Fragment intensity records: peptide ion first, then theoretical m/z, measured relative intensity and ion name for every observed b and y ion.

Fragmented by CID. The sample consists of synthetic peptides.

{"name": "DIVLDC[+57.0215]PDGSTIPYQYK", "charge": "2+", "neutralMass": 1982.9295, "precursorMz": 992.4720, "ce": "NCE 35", "masses": [310.1761, 328.1867, 438.2347, 441.2708, 500.2609, 556.2977, 586.2852, 601.2980, 634.8115, 698.3508, 714.8268, 716.3284, 772.3403, 811.4349, 813.3811, 828.8823, 878.4166, 912.4825, 928.4081, 934.9586, 999.5146, 1056.5360, 1072.4615, 1171.5630, 1173.5093, 1268.6157, 1286.5933, 1383.6461, 1428.6464, 1543.6733, 1546.7094, 1656.7574, 1674.7679, 1755.8258, 1837.8313], "heights": [11, 24, 19, 16, 1, 16, 5, 15, 15, 1000, 27, 81, 6, 35, 7, 94, 88, 35, 26, 3, 16, 27, 29, 28, 19, 554, 426, 3, 64, 48, 13, 23, 21, 1, 12], "ann": ["y2", "b3", "y3", "b4", "y8(2+)", "b5", "y10(2+)", "y4", "y11(2+)", "y5", "y12(2+)", "b6", "y13(2+)", "y6", "b7", "y14(2+)", "y15(2+)", "y7", "b8", "y16(2+)", "y8", "y9", "b10", "y10", "b11", "y11", "b12", "b13", "y12", "y13", "b14", "y14", "b15", "y15", "b16"]}

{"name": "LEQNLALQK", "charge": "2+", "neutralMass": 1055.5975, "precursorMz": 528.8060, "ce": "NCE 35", "masses": [243.1339, 275.1714, 371.1925, 388.2554, 407.7427, 459.2926, 472.2640, 485.2354, 572.3766, 598.3195, 669.3566, 686.4196, 782.4407, 814.4781, 910.4993, 943.5208], "heights": [326, 103, 113, 318, 342, 562, 88, 69, 135, 215, 164, 404, 107, 1000, 117, 54], "ann": ["b2", "y2", "b3", "y3", "y7(2+)", "y4", "y8(2+)", "b4", "y5", "b5", "b6", "y6", "b7", "y7", "b8", "y8"]}

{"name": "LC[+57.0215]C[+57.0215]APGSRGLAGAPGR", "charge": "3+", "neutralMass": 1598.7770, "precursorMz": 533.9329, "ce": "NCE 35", "masses": [175.1190, 229.1295, 232.1404, 274.1220, 321.1901, 329.1932, 349.7008, 400.2303, 434.1526, 451.7022, 457.2518, 471.2674, 480.2129, 499.7781, 505.1898, 528.2889, 548.3045, 572.2735, 583.8231, 600.7842, 602.2425, 636.3028, 641.3729, 659.2640, 663.8384, 684.8292, 698.3944, 713.3399, 743.8537, 746.2960, 854.4955, 902.3971, 941.5275, 959.4186, 998.5490, 1072.5027, 1143.5398], "heights": [4, 1, 3, 98, 3, 18, 1, 7, 49, 5, 45, 7, 11, 16, 67, 70, 440, 46, 143, 12, 5, 20, 4, 2, 1000, 6, 8, 3, 64, 1, 2, 1, 1, 2, 1, 1, 1], "ann": ["y1", "y5(2+)", "y2", "b2", "y7(2+)", "y3", "y8(2+)", "y4", "b3", "b8(2+)", "y5", "y10(2+)", "b9(2+)", "y11(2+)", "b4", "y6", "y12(2+)", "b11(2+)", "y13(2+)", "b12(2+)", "b5", "b13(2+)", "y7", "b6", "y14(2+)", "b14(2+)", "y8", "b15(2+)", "y15(2+)", "b7", "y9", "b8", "y10", "b9", "y11", "b10", "b11"]}

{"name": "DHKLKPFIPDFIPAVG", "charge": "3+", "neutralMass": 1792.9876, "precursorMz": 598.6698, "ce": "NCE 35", "masses": [175.1077, 191.0977, 246.1448, 253.0931, 343.1976, 360.2136, 381.1881, 456.2816, 490.2898, 494.2722, 538.8162, 603.3501, 622.3671, 669.8639, 707.4106, 718.3770, 719.4199, 726.4059, 771.4581, 774.9323, 810.4509, 815.4298, 859.9850, 866.4883, 928.5139, 979.5724, 1191.6521], "heights": [14, 1, 4, 8, 149, 2, 3, 7, 18, 7, 9, 1, 2, 25, 3, 9, 4, 953, 5, 10, 1000, 10, 32, 1, 1, 2, 1], "ann": ["y2", "b3(2+)", "y3", "b2", "y4", "b6(2+)", "b3", "y5", "b8(2+)", "b4", "b9(2+)", "y6", "b5", "b11(2+)", "y13(2+)", "y7", "b6", "b12(2+)", "y14(2+)", "b13(2+)", "b14(2+)", "y8", "b15(2+)", "b7", "y9", "b8", "b10"]}

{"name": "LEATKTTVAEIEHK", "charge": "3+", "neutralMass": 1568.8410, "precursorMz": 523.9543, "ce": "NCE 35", "masses": [207.1108, 243.1339, 263.6528, 272.1605, 284.1717, 314.1711, 328.1741, 363.6927, 373.2082, 413.2143, 413.2269, 415.2187, 422.7424, 458.2609, 463.7507, 526.2984, 543.3137, 578.3220, 579.3243, 628.8459, 644.3614, 655.3409, 664.3644, 712.3750, 726.3781, 728.8857, 745.4091, 825.4465, 844.4775, 915.5146, 926.4942, 1027.5419, 1044.5571, 1155.6368, 1157.6412, 1286.6838], "heights": [2, 270, 11, 5, 74, 56, 15, 141, 15, 94, 94, 32, 22, 22, 21, 5, 13, 63, 17, 122, 24, 414, 1000, 95, 243, 465, 40, 32, 61, 27, 20, 43, 46, 5, 2, 7], "ann": ["y3(2+)", "b2", "y4(2+)", "b5(2+)", "y2", "b3", "y5(2+)", "y6(2+)", "b7(2+)", "y3", "y7(2+)", "b4", "b8(2+)", "b9(2+)", "y8(2+)", "y4", "b5", "y10(2+)", "b11(2+)", "y11(2+)", "b6", "y5", "y12(2+)", "b13(2+)", "y6", "y13(2+)", "b7", "y7", "b8", "b9", "y8", "y9", "b10", "y10", "b11", "b12"]}

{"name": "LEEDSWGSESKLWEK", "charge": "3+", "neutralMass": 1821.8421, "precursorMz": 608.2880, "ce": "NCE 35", "masses": [243.1339, 276.1554, 288.1630, 352.2105, 372.1765, 395.7265, 460.2478, 462.2347, 487.2035, 503.7638, 532.2745, 574.2355, 575.3188, 624.7726, 625.3142, 668.8303, 681.3146, 703.4138, 726.3437, 760.3148, 774.3542, 790.8650, 838.8755, 855.3863, 904.3683, 919.4883, 1006.5204, 1063.5419, 1120.4429, 1249.6212, 1361.6219, 1547.7013], "heights": [100, 8, 5, 4, 16, 5, 10, 23, 21, 16, 49, 20, 9, 7, 23, 65, 5, 5, 127, 9, 13, 1000, 14, 199, 2, 2, 5, 3, 1, 1, 1, 1], "ann": ["b2", "y2", "y4(2+)", "y5(2+)", "b3", "y6(2+)", "y7(2+)", "y3", "b4", "y8(2+)", "y9(2+)", "b5", "y4", "b11(2+)", "y10(2+)", "y11(2+)", "b12(2+)", "y5", "y12(2+)", "b6", "b13(2+)", "y13(2+)", "b14(2+)", "y14(2+)", "b8", "y7", "y8", "y9", "b10", "y10", "b12", "b13"]}

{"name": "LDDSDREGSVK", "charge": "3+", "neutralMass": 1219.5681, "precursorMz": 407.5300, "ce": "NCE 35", "masses": [147.1128, 167.1103, 195.6210, 229.1183, 246.1812, 260.1423, 333.2133, 338.1928, 344.1452, 351.6563, 390.2347, 395.7063, 416.1776, 431.1772, 439.2223, 488.2043, 496.7358, 519.2773, 537.7385, 546.2042, 554.2493, 675.3784, 702.3053, 790.4053, 831.3479, 877.4374, 888.3694, 975.4014], "heights": [5, 1, 1, 134, 1, 1, 4, 27, 16, 2, 14, 51, 4, 2, 94, 29, 973, 4, 6, 49, 1000, 3, 1, 1, 1, 1, 1, 2], "ann": ["y1", "y3(2+)", "y4(2+)", "b2", "y2", "y5(2+)", "y3", "y6(2+)", "b3", "b6(2+)", "y4", "y7(2+)", "b7(2+)", "b4", "y8(2+)", "b9(2+)", "y9(2+)", "y5", "b10(2+)", "b5", "y10(2+)", "y6", "b6", "y7", "b7", "y8", "b8", "b9"]}

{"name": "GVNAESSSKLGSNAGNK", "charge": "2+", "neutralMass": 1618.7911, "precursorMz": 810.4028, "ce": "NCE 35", "masses": [261.1557, 271.1401, 318.1772, 342.1772, 389.2143, 471.2198, 487.2511, 488.2645, 503.2572, 531.7805, 558.2518, 559.2778, 575.2966, 590.2892, 616.2993, 639.8179, 645.2839, 647.3107, 651.8179, 675.3364, 680.3286, 732.3159, 732.3578, 737.3500, 760.3948, 781.8921, 860.4108, 888.4897, 973.4949, 975.5218, 1030.5164, 1062.5538, 1117.5483, 1149.5858, 1231.5913, 1278.6284, 1302.6284, 1349.6655, 1359.6499, 1463.7085, 1473.6929], "heights": [30, 83, 111, 90, 116, 89, 11, 10, 112, 11, 70, 18, 134, 186, 16, 138, 40, 912, 30, 342, 33, 852, 852, 44, 734, 39, 102, 300, 521, 404, 140, 474, 76, 1000, 91, 321, 117, 93, 64, 36, 76], "ann": ["y2", "b3", "y3", "b4", "y4", "b5", "b10(2+)", "y10(2+)", "y5", "y11(2+)", "b6", "b12(2+)", "y12(2+)", "y6", "b13(2+)", "y13(2+)", "b7", "y7", "b14(2+)", "y14(2+)", "b15(2+)", "b8", "y15(2+)", "b16(2+)", "y8", "y16(2+)", "b9", "y9", "b10", "y10", "b11", "y11", "b12", "y12", "b13", "y13", "b14", "y14", "b15", "y15", "b16"]}

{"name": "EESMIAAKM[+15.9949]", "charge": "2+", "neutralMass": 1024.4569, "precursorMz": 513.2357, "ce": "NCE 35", "masses": [166.0532, 259.0925, 275.1569, 294.1482, 340.6771, 346.1245, 365.1853, 384.1931, 430.7128, 436.2224, 477.1650, 549.3065, 590.2490, 661.2861, 680.3470, 732.3232, 767.3790, 860.4182, 896.4216], "heights": [196, 87, 3, 231, 12, 28, 411, 112, 82, 1000, 36, 355, 62, 33, 45, 113, 142, 396, 4], "ann": ["y1", "b2", "y5(2+)", "y2", "y6(2+)", "b3", "y3", "y7(2+)", "b8(2+)", "y4", "b4", "y5", "b5", "b6", "y6", "b7", "y7", "b8", "y8"]}

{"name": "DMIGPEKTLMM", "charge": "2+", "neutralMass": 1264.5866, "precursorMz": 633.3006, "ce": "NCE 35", "masses": [247.0747, 281.0988, 312.1664, 360.1588, 386.1889, 394.1829, 417.1802, 425.2141, 436.7128, 453.7248, 493.2548, 495.2306, 510.2668, 514.2330, 558.7750, 575.7871, 623.3255, 643.2756, 752.3681, 771.3705, 849.4209, 872.4182, 906.4423, 985.5023, 1019.5264, 1116.5427], "heights": [194, 336, 1, 144, 1, 29, 96, 73, 8, 16, 121, 31, 435, 10, 783, 19, 42, 25, 11, 63, 342, 112, 794, 1000, 89, 727], "ann": ["b2", "y2", "y5(2+)", "b3", "b7(2+)", "y3", "b4", "y7(2+)", "b8(2+)", "y8(2+)", "b9(2+)", "y4", "y9(2+)", "b5", "b10(2+)", "y10(2+)", "y5", "b6", "y6", "b7", "y7", "b8", "y8", "b9", "y9", "b10"]}